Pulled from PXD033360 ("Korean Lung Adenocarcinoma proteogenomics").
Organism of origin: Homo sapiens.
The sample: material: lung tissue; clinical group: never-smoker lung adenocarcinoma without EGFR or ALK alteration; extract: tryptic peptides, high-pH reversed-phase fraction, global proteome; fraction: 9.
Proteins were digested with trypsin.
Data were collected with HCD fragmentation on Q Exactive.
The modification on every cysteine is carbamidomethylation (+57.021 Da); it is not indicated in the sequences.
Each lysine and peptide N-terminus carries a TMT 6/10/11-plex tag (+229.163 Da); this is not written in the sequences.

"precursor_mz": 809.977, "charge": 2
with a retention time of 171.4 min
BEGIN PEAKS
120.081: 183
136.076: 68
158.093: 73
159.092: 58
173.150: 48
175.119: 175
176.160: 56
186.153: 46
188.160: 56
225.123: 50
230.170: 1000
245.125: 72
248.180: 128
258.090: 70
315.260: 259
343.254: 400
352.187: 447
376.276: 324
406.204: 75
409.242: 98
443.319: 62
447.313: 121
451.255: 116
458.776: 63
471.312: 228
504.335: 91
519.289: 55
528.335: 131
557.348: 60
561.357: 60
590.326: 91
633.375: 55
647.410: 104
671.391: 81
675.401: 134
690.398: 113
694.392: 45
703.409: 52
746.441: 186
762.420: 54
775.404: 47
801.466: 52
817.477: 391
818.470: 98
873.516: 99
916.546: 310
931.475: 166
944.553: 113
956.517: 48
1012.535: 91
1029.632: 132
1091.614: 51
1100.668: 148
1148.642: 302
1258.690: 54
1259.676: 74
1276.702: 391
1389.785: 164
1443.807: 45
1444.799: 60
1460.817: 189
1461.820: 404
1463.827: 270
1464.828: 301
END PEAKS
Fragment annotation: {"175.119": "y1+", "406.204": "y4+", "519.289": "y5+", "590.326": "y6+", "703.409": "y7+", "873.516": "y9+", "944.553": "y10+", "1091.614": "y11+", "1148.642": "y12+", "1276.702": "y13+", "343.254": "b1+", "471.312": "b2+", "528.335": "b3+", "675.401": "b4+", "746.441": "b5+", "817.477": "b6+", "916.546": "b7+", "1029.632": "b8+", "1100.668": "b9+", "158.093": "y1-NH3+", "245.125": "y2-NH3+", "1258.690": "y13-H2O+", "1259.676": "y13-NH3+", "315.260": "a1+", "443.319": "a2+", "647.410": "a4+", "801.466": "precursor-NH3++", "120.081": "imm(F)", "230.170": "cleaved tag"}
Sequences that fit:
#1 LQGFAAVLAIGSSR, probability 99%
Modifications: only the fixed ones | Chemical formula: C70[13C]4H124N19[15N]O20 | Theoretical neutral mass: 1617.9405 Da | Neutral mass: 1617.939 Da | Order taken from the database: G11-S13